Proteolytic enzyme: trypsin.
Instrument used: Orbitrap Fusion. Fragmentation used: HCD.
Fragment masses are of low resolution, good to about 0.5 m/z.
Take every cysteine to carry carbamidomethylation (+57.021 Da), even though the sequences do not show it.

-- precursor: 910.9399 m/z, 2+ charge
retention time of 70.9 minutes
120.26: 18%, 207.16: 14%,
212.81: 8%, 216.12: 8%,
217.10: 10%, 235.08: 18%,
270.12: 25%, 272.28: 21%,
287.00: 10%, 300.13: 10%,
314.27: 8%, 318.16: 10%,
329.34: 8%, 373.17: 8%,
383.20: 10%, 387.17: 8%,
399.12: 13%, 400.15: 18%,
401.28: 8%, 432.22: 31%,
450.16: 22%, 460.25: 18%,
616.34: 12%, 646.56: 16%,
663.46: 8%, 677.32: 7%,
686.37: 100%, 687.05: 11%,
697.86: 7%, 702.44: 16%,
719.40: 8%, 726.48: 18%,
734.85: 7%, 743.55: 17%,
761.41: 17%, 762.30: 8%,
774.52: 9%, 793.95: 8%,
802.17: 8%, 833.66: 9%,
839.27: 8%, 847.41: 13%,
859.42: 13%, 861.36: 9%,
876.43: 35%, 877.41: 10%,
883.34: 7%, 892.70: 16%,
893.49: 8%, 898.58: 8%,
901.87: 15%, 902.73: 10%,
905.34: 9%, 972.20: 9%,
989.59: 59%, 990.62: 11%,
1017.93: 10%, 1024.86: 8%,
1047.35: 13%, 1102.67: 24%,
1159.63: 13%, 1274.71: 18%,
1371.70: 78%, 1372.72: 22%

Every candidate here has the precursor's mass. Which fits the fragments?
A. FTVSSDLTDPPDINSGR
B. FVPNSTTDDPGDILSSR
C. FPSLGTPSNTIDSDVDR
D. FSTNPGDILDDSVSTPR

Which one? D, FSTNPGDILDDSVSTPR.

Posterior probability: 0.99
Interpreted peaks: 207.16 a2 | 217.10 b2-H2O | 235.08 b2 | 272.28 y2 | 318.16 b3-H2O | 373.17 y3 | 432.22 b4-H2O | 450.16 b4 | 460.25 y4 | 646.56 y6 | 677.32 y13-H2O 2+ | 686.37 y13 2+ | 702.44 b7-NH3 | 719.40 b7 | 743.55 y14 2+ or y7-H2O | 761.41 y7 | 762.30 y7 iso1 | 793.95 y15 2+ | 859.42 y8-NH3 | 876.43 y8 | 877.41 y8 iso1 | 901.87 prec-H2O 2+ | 989.59 y9 | 990.62 y9 iso1 | 1102.67 y10 | 1274.71 y12 | 1371.70 y13 | 1372.72 y13 iso1